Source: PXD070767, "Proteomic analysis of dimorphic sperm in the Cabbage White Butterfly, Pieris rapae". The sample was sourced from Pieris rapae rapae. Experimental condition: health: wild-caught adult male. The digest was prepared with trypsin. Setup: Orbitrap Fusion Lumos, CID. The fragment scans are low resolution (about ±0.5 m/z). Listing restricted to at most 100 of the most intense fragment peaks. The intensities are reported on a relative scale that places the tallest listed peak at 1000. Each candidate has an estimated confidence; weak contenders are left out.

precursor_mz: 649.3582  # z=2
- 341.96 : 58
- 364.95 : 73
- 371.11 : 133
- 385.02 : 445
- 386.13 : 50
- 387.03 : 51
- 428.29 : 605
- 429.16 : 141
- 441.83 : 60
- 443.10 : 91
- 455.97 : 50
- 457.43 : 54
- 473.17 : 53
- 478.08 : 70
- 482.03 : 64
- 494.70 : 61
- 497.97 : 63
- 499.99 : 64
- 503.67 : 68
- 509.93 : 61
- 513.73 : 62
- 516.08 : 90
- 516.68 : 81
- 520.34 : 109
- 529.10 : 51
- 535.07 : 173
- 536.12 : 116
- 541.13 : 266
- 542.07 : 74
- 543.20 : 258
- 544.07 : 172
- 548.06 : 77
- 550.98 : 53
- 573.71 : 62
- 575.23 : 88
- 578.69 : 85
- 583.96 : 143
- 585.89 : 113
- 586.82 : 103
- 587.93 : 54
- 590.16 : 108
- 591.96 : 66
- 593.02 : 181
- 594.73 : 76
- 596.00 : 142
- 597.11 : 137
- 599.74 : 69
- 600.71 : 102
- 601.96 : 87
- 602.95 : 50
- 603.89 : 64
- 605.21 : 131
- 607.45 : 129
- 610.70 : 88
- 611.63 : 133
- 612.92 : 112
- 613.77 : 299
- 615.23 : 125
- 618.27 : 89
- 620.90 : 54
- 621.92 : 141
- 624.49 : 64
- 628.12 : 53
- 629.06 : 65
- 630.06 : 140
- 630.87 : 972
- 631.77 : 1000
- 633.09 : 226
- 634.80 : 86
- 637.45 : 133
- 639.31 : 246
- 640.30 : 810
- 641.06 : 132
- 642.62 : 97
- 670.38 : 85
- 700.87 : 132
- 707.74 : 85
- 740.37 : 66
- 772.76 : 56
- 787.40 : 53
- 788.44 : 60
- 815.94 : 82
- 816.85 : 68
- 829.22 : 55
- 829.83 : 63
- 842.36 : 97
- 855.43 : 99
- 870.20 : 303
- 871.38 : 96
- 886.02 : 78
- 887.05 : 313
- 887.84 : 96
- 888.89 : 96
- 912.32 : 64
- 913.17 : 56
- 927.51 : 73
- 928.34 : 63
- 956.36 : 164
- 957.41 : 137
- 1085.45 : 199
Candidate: LVETGQEIGPVR
Certainty: 0.99
Mods: none
Formula: C56H96N16O19
Calculated monoisotopic mass: 1296.7038 Da
Share of listed intensity explained: 25%
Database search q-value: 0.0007
Protein: Uncharacterized protein (PIBRA_LOCUS14303, A0A9P0TVW0)
Order taken from the database: L1-V2, G5-Q6, P10-R12
Annotated peaks:
- 640.30: precursor-H2O²⁺
- 428.29: y(4) or y(8)²⁺
- 870.20: b(8)
- 541.13: y(5)
- 543.20: y(10)²⁺
- 1085.45: y(10)
- 956.36: y(9)
- 371.11: y(3)
- 855.43: y(8)
- 871.38: b(8) 13C
- 443.10: b(4)
- 670.38: y(6)
- 542.07: y(5) 13C
- 927.51: b(9)
- 482.03: b(5)-H2O
- 341.96: b(3)
- 628.12: b(6)